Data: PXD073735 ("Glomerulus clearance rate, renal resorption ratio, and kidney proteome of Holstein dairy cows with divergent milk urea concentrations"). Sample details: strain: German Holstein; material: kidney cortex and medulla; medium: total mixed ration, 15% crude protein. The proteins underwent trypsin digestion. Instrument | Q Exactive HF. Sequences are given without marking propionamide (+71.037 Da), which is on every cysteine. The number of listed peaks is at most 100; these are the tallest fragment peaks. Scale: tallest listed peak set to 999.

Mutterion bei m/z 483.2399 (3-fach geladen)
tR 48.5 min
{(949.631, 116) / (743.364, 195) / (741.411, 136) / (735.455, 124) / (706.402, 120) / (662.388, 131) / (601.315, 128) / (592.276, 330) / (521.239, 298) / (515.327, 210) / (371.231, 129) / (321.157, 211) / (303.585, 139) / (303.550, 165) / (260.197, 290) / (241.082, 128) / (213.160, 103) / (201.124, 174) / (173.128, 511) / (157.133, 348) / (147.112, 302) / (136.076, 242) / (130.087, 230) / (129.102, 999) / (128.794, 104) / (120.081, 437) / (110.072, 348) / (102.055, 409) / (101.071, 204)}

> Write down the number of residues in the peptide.
A total of 13 residues.

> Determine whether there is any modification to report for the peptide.
No reportable modification.

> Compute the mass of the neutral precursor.
Neutral mass = 3 × (m/z − 1.00728) = 1446.698 Da.

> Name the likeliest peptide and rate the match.
TVGNIEELAAECK [99%]

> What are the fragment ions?
Imm-E 102.055
y1-H2O+ 129.102
y1-NH3+ 130.087
y1+ 147.112
a2+ 173.128
b2+ 201.124
y2+ 321.157
y4+ 521.239
y5+ 592.276
b7+ 743.364